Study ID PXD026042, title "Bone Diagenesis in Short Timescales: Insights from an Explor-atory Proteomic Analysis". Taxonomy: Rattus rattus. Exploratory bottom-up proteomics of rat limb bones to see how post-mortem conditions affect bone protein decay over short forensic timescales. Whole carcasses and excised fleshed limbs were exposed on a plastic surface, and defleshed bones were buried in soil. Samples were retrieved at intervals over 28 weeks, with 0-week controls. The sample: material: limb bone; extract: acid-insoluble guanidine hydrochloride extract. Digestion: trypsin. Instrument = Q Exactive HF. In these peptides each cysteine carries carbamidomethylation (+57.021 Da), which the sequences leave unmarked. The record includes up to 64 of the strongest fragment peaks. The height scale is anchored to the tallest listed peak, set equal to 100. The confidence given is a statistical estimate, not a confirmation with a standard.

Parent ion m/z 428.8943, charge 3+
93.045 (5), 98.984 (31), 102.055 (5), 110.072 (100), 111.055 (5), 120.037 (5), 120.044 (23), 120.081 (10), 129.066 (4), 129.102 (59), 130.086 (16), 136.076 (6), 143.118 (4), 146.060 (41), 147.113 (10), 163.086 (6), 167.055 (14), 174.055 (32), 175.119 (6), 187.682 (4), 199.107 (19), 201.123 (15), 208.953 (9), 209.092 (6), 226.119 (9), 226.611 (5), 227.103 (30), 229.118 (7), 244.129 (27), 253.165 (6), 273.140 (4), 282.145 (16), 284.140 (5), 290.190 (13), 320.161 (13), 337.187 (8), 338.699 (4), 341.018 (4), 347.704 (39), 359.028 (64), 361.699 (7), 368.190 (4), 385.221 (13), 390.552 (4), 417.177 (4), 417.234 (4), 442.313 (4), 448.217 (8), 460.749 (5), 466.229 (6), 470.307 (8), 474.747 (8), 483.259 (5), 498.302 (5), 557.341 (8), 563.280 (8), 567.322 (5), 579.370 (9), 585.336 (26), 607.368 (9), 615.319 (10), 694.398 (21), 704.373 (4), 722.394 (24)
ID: DLRLSHPEW(kyn)K
How sure: high, 90%
Also possible: nothing close
PTMs: oxidation to kynurenine on W9
Elemental formula: C57H89N17O17
Cleavages seen: 9 of 9
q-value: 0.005
Stretches of unproven order: none
Assigned peaks: imm E (102.055) | imm H (110.072) | y1-H2O (129.102) | y1-NH3 (130.086) | y1 (147.113) | a2 (201.123) | b2 (229.118) | y4-H2O++ (273.140) | y4++ (282.145) | y2-NH3 (320.161) | y2 (337.187) | b6++ (361.699) | b3-NH3 (368.190) | b3 (385.221) | y9+++ (390.552) | int. PEW(kyn) (417.177) | y3-H2O (448.217) | y3 (466.229) | a4 (470.307) | b8++ (474.747) | b4 (498.302) | a5 (557.341) | y4 (563.280) | b5-H2O (567.322) | b5 (585.336) | a6 (694.398) | b6 (722.394)